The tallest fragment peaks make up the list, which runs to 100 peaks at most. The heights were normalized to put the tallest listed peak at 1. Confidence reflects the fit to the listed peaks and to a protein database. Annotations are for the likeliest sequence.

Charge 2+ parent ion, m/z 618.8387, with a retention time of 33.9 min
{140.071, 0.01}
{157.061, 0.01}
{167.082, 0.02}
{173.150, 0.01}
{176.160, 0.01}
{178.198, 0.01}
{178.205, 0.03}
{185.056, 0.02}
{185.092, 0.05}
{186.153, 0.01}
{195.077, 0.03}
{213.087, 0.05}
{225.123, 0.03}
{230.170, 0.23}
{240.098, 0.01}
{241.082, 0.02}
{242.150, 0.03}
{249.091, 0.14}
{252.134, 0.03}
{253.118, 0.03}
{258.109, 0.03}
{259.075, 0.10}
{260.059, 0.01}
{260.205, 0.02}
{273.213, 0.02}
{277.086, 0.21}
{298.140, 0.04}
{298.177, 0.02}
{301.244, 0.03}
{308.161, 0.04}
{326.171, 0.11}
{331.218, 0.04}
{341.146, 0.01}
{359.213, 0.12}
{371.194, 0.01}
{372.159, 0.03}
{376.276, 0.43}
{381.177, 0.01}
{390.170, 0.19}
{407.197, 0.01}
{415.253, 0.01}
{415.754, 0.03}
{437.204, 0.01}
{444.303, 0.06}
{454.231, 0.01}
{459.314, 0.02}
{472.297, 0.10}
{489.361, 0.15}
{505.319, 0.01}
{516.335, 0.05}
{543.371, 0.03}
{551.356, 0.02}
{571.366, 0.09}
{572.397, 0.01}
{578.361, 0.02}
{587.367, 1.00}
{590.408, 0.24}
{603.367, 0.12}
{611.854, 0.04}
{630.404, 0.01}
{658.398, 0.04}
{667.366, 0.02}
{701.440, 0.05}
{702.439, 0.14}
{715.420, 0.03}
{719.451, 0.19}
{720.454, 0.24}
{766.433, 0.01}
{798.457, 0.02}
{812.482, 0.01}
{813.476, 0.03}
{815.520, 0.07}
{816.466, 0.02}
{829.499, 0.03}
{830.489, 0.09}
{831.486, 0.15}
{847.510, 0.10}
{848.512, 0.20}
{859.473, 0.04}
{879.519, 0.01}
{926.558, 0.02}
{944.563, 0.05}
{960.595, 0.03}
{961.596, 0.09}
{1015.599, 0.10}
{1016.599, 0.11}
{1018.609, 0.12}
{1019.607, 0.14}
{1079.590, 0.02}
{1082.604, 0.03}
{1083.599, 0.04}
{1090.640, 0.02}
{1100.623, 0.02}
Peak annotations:
376.276  y1 +K[+229.1629]
489.361  y2 +I
590.408  y3 +T
719.451  y4 +E
847.510  y5 +Q
960.595  y6 +L
277.086  b2 +M[+15.9949]E
390.170  b3 +L
572.397  y3-H2O
701.440  y4-H2O
829.499  y5-H2O
830.489  y5-NH3
415.253  y5-H2O++
213.087  b2-CH4SO
259.075  b2-H2O
326.171  b3-CH4SO
372.159  b3-H2O
454.231  b4-CH4SO
249.091  a2
371.194  int. ELQ
230.170  intact tag
Match: M[+15.9949]ELQETIK[+229.1629]
ID confidence: secure
Modified residues: oxidation on M1 and a TMT 6/10/11-plex tag on K8 | Molecular formula: C50[13C]4H94N11[15N]O18S | Intensity explained: 37% | Backbone bonds with an ion: 6 of 7 | Precursor neutral mass: 1235.663 Da | Order taken from the database: M1-E2

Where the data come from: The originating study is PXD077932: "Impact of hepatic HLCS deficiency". Sample source (organism): Mus musculus. Experimental condition: run type: fraction series; material: liver; genotype: Hlcs floxed; time: 24 h fasted; tmt mix: eGFP-injected control and iCre-injected Hlcs liver knockout; fraction: 4. The proteins had been digested by trypsin. Data were collected with HCD fragmentation on Orbitrap Fusion Lumos.